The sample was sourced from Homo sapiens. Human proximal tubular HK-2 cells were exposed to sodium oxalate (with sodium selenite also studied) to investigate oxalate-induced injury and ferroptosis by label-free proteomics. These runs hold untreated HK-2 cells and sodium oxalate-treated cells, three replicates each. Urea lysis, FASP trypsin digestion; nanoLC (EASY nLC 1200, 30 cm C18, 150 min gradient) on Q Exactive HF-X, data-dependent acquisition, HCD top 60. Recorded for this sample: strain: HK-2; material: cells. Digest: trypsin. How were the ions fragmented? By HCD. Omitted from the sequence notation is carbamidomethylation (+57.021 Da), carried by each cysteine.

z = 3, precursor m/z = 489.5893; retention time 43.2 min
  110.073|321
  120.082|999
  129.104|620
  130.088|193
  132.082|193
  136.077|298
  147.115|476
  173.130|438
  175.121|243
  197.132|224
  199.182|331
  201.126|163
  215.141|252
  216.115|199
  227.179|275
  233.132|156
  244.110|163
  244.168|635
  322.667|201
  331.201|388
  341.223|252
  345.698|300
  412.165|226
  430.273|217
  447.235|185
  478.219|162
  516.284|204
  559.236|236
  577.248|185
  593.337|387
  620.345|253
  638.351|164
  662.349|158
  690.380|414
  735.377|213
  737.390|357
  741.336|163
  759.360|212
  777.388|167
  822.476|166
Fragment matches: 147.115 [y1]; 244.168 [y2]; 331.201 [y3]; 430.273 [y4]; 593.337 [y5]; 345.698 [y6++]; 577.248 [b4]; 129.104 [y1-H2O]; 130.088 [y1-NH3]; 412.165 [b3-H2O]; 559.236 [b4-H2O]; 759.360 [b6-H2O]; 173.130 [internal-LS-CO]; 201.126 [internal-LS]; 110.073 [H immonium]; 120.082 [F immonium]; 136.077 [Y immonium]
Best candidate: EYHFLSPYVSPK
Confidence: near certain
Elemental formula: C71H99N15O19; Calculated monoisotopic mass: 1465.7242 Da; Termini: one end was not made by the enzyme; Order taken from the database: E1-F4, L5-S6